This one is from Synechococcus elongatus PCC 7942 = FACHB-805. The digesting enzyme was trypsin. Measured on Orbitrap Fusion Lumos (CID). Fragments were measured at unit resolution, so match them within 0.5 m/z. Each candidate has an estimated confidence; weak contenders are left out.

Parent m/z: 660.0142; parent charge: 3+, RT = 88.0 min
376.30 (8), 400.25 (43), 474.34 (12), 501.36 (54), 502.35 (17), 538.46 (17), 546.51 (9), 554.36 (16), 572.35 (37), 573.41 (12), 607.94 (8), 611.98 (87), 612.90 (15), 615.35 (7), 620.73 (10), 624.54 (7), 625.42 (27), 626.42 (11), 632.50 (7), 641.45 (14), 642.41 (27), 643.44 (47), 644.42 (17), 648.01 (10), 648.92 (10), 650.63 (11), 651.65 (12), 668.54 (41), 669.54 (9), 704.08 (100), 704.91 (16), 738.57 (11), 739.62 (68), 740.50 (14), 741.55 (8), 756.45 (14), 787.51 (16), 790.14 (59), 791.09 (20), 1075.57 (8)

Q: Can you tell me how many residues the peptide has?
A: Its length is 15 residues.

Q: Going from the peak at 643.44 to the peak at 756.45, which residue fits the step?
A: The gap amounts to 113.01; the matching residue is leucine or isoleucine (L/I) at residue mass 113.08.

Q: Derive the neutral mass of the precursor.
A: Neutral mass: 1977.021 Da; formula: (m/z − 1.00728) × 3.

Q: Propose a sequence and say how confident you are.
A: [TMT6plex]-SLEDLC[Carbamidomethyl]QFLAATPQR (high)

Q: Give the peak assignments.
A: 400.25 y3; 501.36 y4; 572.35 y5; 643.44 y6; 756.45 y7; 787.51 b5; 1075.57 b7; 538.46 b7++; 611.98 b8++; 668.54 b9++; 704.08 b10++; 739.62 b11++; 790.14 b12++; 554.36 y5-H2O; 625.42 y6-H2O; 502.35 y4 isotope; 573.41 y5 isotope; 626.42 y6-H2O isotope; 644.42 y6 isotope